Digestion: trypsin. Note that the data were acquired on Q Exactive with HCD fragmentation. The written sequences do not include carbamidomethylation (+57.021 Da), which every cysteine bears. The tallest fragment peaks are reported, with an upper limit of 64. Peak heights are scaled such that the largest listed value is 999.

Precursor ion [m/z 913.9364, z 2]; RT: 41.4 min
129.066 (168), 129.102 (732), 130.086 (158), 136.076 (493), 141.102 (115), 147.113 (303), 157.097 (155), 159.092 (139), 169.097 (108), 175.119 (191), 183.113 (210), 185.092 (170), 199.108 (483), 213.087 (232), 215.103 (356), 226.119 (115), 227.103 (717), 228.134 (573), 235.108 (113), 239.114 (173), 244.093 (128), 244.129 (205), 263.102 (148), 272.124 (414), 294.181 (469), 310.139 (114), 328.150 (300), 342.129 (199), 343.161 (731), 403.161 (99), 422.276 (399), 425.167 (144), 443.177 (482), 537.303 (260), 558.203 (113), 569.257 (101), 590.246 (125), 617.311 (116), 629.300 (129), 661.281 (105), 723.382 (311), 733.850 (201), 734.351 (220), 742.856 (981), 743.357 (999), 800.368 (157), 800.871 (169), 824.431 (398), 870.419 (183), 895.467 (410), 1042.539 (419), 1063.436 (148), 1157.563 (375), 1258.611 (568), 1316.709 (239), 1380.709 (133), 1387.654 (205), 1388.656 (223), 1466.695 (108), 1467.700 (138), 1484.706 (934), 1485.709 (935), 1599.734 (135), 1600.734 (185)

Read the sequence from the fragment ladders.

Precursor record: m/z 913.9364 | charge 2+ | neutral mass 1825.858 Da.

From a start of water plus a proton (19.018), the y ions read from the C-terminal end:
y1 147.113: +128.095 = K
y2 294.181: +147.068 = F
y3 422.276: +128.095 = K
y4 537.303: +115.027 = D
y5 723.382: +186.079 = W
y6 824.431: +101.049 = T
y7 895.467: +71.036 = A
y8 1042.539: +147.072 = F
y9 1157.563: +115.024 = D
y10 1258.611: +101.048 = T
y11 1387.654: +129.043 = E
y12 1484.706: +97.052 = P
y13 1599.734: +115.028 = possibly D
Subtracting the last y ion from MH+: 227.13 = possibly A + R, or L/I + N, or Q + V

b ions, from the N-terminus, starting at a proton (1.007):
b? 129.066: +128.059 = possibly Q, or A + G
b? 228.134: +99.068 = V
b? 343.161: +115.027 = possibly D
b? 569.257: +226.096 = possibly E + P

Partial sequence: (128.059 Da)V(115.027 Da)PETDFATWDKFK.

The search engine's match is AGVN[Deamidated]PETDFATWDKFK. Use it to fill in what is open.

AG weighs 128.059, for the gap of 128.059.
N[Deamidated] weighs 115.027, for the gap of 115.027.
The peptide's calculated mass is 1825.852 Da.

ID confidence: almost certain
What each peak is:
| m/z | ion |
|---|---|
| 129.066 | b2 |
| 129.102 | y1-H2O |
| 130.086 | y1-NH3 |
| 147.113 | y1 |
| 157.097 | GV internal |
| 159.092 | Imm-W |
| 185.092 | N[Deamidated]P-CO internal |
| 199.108 | PE-CO internal |
| 213.087 | N[Deamidated]P internal |
| 215.103 | VN[Deamidated] internal |
| 227.103 | PE internal |
| 228.134 | b3 |
| 235.108 | DF-CO internal |
| 244.129 | DK internal |
| 263.102 | DF internal |
| 272.124 | GVN[Deamidated] internal |
| 294.181 | y2 |
| 310.139 | PET-H2O internal |
| 328.150 | PET internal |
| 342.129 | N[Deamidated]PE internal |
| 343.161 | b4 |
| 403.161 | TWD internal |
| 422.276 | y3 |
| 443.177 | N[Deamidated]PET internal |
| 537.303 | y4 |
| 569.257 | b6 |
| 590.246 | PETDF internal |
| 661.281 | PETDFA internal |
| 723.382 | y5 |
| 733.850 | y12-H2O²⁺ |
| 734.351 | y12-H2O²⁺ isotope |
| 742.856 | y12²⁺ |
| 743.357 | y12²⁺ isotope |
| 800.368 | y13²⁺ |
| 800.871 | y13²⁺ isotope |
| 824.431 | y6 |
| 895.467 | y7 |
| 1042.539 | y8 |
| 1157.563 | y9 |
| 1258.611 | y10 |
| 1387.654 | y11 |
| 1388.656 | y11 isotope |
| 1466.695 | y12-H2O |
| 1467.700 | y12-H2O isotope |
| 1484.706 | y12 |
| 1485.709 | y12 isotope |
| 1599.734 | y13 |
| 1600.734 | y13 isotope |